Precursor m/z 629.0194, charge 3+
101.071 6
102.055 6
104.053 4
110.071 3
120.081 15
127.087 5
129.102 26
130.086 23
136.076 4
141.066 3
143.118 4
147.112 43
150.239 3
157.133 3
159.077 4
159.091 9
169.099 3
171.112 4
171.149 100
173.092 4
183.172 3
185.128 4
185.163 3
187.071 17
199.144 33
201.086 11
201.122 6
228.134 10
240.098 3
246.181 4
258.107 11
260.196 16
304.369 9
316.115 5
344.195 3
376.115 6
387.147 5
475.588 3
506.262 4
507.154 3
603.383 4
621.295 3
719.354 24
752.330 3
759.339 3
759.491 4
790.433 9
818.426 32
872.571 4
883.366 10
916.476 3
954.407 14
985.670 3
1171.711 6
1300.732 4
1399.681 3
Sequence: VVADAEEGELLRPFVLK
Estimated confidence: 99%
Monoisotopic mass: 1884.0357 Da
Mass error: +0.4 ppm
Intensity explained: 62%
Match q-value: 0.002
Protein: Uncharacterized protein (PCOR1329_LOCUS49596, A0ABN9ULG5)
Location: 65-81
Fragment matches: 102.055 imm(E), 120.081 imm(F), 129.102 y_1-H2O, 130.086 y_1-NH3, 143.118 internal-VA-CO, 147.112 y_1, 159.077 internal-AD-CO, 171.112 internal-VA, 171.149 a_2, 173.092 internal-AE-CO, 187.071 internal-AD, 199.144 b_2, 201.086 internal-AE, 258.107 internal-ADA, 260.196 y_2, 316.115 internal-DAE, 344.195 internal-PFV, 603.383 y_5, 759.491 y_6, 872.571 y_7, 985.670 y_8, 1171.711 y_10

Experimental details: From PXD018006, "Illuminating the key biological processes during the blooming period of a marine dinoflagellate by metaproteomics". The sample comes from Prorocentrum donghaiense. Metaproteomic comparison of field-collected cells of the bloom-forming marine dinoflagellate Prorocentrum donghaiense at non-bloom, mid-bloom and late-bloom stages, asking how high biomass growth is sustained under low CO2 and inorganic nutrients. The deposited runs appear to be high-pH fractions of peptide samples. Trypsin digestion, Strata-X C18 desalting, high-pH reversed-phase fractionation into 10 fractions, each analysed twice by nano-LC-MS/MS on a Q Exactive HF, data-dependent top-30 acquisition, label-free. Recorded for this sample: material: cells (field phytoplankton); setting: coastal sea, dinoflagellate bloom area; extract: tryptic peptides, high-pH reversed-phase fraction. Protease for the digest: trypsin. Spectra were recorded on Q Exactive HF using HCD fragmentation.